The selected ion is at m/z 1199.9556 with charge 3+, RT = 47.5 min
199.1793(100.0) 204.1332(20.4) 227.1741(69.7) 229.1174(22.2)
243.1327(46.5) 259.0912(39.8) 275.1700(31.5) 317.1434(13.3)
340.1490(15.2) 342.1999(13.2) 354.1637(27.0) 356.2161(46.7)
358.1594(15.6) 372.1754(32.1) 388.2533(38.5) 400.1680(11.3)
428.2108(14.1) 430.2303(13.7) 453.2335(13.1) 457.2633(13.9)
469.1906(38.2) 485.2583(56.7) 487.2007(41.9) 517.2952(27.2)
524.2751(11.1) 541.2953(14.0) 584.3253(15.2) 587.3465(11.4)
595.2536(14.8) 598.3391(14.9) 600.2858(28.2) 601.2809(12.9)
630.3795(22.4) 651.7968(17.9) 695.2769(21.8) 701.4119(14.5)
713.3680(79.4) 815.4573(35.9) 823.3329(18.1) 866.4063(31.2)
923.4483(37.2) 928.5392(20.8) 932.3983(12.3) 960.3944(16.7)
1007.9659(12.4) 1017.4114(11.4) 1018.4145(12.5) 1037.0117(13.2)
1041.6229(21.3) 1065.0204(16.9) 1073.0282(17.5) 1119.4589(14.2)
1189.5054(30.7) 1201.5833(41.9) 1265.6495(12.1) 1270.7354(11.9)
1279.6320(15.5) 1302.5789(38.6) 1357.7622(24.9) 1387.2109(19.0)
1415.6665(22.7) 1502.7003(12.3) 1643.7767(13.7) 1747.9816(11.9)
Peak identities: y2 +GK = 204.1332, y3 +A = 275.1700, y4 +L = 388.2533, y5 +E = 517.2952, y6 +L = 630.3795, y7 +A = 701.4119, y8 +N = 815.4573, y9 +I = 928.5392, y10 +L = 1041.6229, y13 +SAA = 1270.7354, y14 +S = 1357.7622, b2 +LI = 227.1741, b3 +E = 356.2161, b4 +E = 485.2583, b5 +L = 598.3391, b6 +D = 713.3680, b18^2 = 1007.9659, b13-H2O = 1502.7003, a2 = 199.1793, a4 = 457.2633, int LD = 229.1174, int IE = 243.1327, int EE = 259.0912, int SSAA = 317.1434, int ELD-H2O = 340.1490, int LDI = 342.1999, int IEE-H2O = 354.1637, int ELD = 358.1594, int IEE = 372.1754, int NALE = 428.2108, int EELD = 487.2007, int PVMHDD = 695.2769
What it could be: {"LIEELDIPVMHDDQHGTAIISSAALINALELAGK": "near certain"}
Molecular formula: C158H261N41O52S; Monoisotopic mass: 3596.8760 Da; Explained intensity: 62%; Cleavages seen: 17 of 33; Species: Flavobacterium johnsoniae; Neutral mass: 3596.845 Da; Residues whose order the peaks leave open: I7-A18, S22-A24, G33-K34

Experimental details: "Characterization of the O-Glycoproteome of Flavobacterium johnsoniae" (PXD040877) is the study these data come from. Sampled organism(s): Flavobacterium johnsoniae UW101. The protein sample was treated with trypsin for digestion. Instrument | Orbitrap Fusion Lumos.